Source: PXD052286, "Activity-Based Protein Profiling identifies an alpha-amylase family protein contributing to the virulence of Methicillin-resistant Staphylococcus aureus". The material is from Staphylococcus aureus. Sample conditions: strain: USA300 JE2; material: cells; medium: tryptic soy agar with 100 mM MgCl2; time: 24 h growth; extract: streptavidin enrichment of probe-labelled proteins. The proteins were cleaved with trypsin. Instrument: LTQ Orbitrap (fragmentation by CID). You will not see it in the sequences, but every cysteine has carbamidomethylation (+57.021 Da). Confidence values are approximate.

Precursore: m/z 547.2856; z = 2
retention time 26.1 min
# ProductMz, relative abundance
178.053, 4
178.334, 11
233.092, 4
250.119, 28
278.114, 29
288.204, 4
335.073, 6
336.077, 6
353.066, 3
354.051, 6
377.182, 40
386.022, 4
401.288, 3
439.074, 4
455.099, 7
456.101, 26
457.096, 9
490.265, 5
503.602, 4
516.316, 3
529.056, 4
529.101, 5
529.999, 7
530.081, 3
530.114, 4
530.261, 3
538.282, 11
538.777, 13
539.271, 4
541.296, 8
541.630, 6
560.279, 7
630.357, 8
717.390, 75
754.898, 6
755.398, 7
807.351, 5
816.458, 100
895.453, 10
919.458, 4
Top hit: NYVSNDLLR - very strong, 99%
PTMs: none; Elemental formula: C47H76N14O16; Calculated mass: 1092.5564 Da; Precursor error: +0.3 ppm; Cleavages seen: 8 of 8; Taxon: Staphylococcus aureus; Observed mass: 1092.557 Da; Order not fixed by the main ion series: none
Peak assignments: 288.204 -> y2 | 401.288 -> y3 | 516.316 -> y4 | 630.357 -> y5 | 717.390 -> y6 | 816.458 -> y7 | 490.265 -> y8^2 | 278.114 -> b2 | 377.182 -> b3 | 919.458 -> b8 | 250.119 -> a2 | 538.282 -> p-18^2 | 538.777 -> p-17^2